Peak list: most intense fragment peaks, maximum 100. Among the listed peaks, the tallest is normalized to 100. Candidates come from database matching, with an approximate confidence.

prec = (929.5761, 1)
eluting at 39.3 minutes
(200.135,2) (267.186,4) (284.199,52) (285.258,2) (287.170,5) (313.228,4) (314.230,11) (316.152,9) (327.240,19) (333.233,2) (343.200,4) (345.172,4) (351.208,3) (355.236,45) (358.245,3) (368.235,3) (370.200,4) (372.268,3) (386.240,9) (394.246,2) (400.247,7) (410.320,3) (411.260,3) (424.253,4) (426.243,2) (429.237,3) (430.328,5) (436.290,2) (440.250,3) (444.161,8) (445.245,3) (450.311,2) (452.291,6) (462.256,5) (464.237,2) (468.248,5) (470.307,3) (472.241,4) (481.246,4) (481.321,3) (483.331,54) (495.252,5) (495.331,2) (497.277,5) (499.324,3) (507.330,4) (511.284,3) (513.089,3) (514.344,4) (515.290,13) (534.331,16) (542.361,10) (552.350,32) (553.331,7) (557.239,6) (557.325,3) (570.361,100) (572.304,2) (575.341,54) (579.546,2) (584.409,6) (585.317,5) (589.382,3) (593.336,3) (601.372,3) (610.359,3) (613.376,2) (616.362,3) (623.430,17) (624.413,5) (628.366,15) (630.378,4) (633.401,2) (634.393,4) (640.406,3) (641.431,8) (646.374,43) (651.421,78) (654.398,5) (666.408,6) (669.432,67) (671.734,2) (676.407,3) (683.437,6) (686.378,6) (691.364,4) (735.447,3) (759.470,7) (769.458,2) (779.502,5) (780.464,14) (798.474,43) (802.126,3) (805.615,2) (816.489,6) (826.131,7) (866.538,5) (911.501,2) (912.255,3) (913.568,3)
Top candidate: GLIAKSVEI
Certainty: confident
Next best: none found
Elemental formula: C42H76N10O13; Calculated mass: 928.5593 Da; Precursor mass error: +10.2 ppm; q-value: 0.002; From protein: Zinc finger protein 292 (ZNF292, O60281); Position in protein: 1656-1664; Observed mass: 928.569 Da; Residues the ladder does not order: G1-L2
Annotated peaks: 284.199 = b3+, 287.170 = internal AKS, 313.228 = internal IAK, 316.152 = internal SVE, 327.240 = a4+, 355.236 = b4+, 386.240 = internal AKSV, 429.237 = y4-H2O+, 483.331 = b5+, 542.361 = a6+, 552.350 = b6-H2O+, 553.331 = b6-NH3+, 557.325 = y5-H2O+, 570.361 = b6+, 575.341 = y5+, 628.366 = y6-H2O+, 641.431 = a7+, 646.374 = y6+, 651.421 = b7-H2O+, 669.432 = b7+, 759.470 = y7+, 780.464 = b8-H2O+, 798.474 = b8+

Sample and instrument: The sample was prepared from Homo sapiens. Experimental condition: material: pancreatic islets; clinical group: non-diabetic donor; treatment: none (untreated); extract: HLA class I-bound peptides (W6/32 immunoprecipitation). Measurement was carried out with no protease digestion. Data acquired on timsTOF SCP.